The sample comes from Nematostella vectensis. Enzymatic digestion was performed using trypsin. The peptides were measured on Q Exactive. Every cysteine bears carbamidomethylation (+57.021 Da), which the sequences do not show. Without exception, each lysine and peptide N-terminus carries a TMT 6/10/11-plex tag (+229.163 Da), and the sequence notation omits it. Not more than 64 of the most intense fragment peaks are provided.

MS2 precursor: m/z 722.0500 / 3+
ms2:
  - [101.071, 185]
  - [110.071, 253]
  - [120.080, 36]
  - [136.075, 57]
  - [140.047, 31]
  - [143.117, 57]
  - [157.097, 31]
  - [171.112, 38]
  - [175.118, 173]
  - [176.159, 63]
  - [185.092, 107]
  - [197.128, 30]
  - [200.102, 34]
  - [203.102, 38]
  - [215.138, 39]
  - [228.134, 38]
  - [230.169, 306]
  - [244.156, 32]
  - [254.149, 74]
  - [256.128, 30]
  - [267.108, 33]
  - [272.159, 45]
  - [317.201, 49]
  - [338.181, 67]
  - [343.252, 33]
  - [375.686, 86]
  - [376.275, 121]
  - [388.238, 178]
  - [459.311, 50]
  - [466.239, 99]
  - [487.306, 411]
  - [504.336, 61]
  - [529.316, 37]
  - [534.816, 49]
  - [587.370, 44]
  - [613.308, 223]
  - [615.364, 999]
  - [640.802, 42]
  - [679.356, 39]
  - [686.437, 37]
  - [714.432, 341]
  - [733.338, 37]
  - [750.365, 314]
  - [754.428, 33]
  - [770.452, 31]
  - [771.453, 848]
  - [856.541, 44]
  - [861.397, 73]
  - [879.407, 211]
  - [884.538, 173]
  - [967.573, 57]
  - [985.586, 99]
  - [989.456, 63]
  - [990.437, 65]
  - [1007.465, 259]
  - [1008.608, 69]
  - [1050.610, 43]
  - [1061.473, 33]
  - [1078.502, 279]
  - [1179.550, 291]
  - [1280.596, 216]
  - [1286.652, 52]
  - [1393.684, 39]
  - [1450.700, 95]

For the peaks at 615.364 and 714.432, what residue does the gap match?
Between the peaks lies a gap of 99.068, matching valine (V), for which the residue mass is 99.068.

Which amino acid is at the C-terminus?
R (arginine).

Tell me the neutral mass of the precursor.
2163.128 Da; that is (m/z − 1.00728) times 3.

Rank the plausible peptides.
  SAVQVGLTTAQEHFQYR: confident, 99%

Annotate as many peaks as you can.
175.118 y1 +R, 338.181 y2 +Y, 466.239 y3 +Q, 613.308 y4 +F, 750.365 y5 +H, 375.686 y5^2, 879.407 y6 +E, 1007.465 y7 +Q, 1078.502 y8 +A, 1179.550 y9 +T, 1280.596 y10 +T, 640.802 y10^2, 1393.684 y11 +L, 1450.700 y12 +G, 317.201 b1 +S, 388.238 b2 +A, 487.306 b3 +V, 615.364 b4 +Q, 714.432 b5 +V, 771.453 b6 +G, 884.538 b7 +L, 985.586 b8 +T, 733.338 y5-17, 861.397 y6-18, 989.456 y7-18, 990.437 y7-17, 1061.473 y8-17, 754.428 b6-17, 967.573 b8-18, 459.311 a3, 587.370 a4, 686.437 a5, 856.541 a7, 143.117 int. AV-28, 157.097 int. VG, 171.112 int. AV, 185.092 int. TT-18, 197.128 int. LT-18, 200.102 int. AQ, 203.102 int. TT, 215.138 int. LT, 228.134 int. VQ, 254.149 int. GLT-18, 267.108 int. EH, 272.159 int. GLT, 101.071 Q immonium, 110.071 H immonium, 120.080 F immonium, 136.075 Y immonium, 230.169 cleaved tag

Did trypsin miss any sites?
Missed cleavages: none.

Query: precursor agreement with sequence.
Referenced to the computed m/z of 722.0498, the error is +0.3 ppm.

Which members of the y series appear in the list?
y1, y2, y3, y4, y5, y6, y7, y8, y9, y10, y11 and y12.

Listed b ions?
b1, b2, b3, b4, b5, b6, b7 and b8.